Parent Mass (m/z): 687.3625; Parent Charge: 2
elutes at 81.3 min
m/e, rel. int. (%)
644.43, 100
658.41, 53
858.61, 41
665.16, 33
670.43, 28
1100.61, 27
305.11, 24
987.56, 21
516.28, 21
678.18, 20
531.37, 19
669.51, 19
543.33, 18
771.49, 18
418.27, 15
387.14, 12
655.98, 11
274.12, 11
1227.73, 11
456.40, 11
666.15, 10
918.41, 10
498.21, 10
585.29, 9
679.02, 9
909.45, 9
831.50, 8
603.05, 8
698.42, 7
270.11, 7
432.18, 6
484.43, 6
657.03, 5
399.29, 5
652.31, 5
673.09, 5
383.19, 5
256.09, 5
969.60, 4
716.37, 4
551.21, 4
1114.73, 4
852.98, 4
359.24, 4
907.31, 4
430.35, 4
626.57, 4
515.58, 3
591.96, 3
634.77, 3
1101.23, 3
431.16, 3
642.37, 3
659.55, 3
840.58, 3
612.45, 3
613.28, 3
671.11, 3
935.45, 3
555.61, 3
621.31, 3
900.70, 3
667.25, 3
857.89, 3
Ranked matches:
- (cam)-SELESIDSPVIK	70%
Precursor neutral mass: 1372.710 Da
Fragment ions: 256.09 = b2-H2O | 274.12 = b2 | 387.14 = b3 | 456.40 = y4 | 498.21 = b4-H2O | 516.28 = b4 | 543.33 = y5 | 585.29 = b5-H2O | 658.41 = y6 | 659.55 = y6 iso1 | 678.18 = precursor-H2O(2+) | 698.42 = b6-H2O | 716.37 = b6 | 771.49 = y7 | 831.50 = b7 | 840.58 = y8-H2O | 858.61 = y8 | 918.41 = b8 | 969.60 = y9-H2O | 987.56 = y9 | 1100.61 = y10 | 1227.73 = b11

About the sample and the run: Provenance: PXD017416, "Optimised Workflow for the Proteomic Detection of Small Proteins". This one is from Bacillus subtilis subsp. subtilis str. 168. The sample: strain: 168 trp+; material: cells; extract: Lys-C digest; method: LTQ Orbitrap Elite, CID. Fragmentation = CID. Low-resolution MS/MS; allow 0.5 m/z on fragment masses.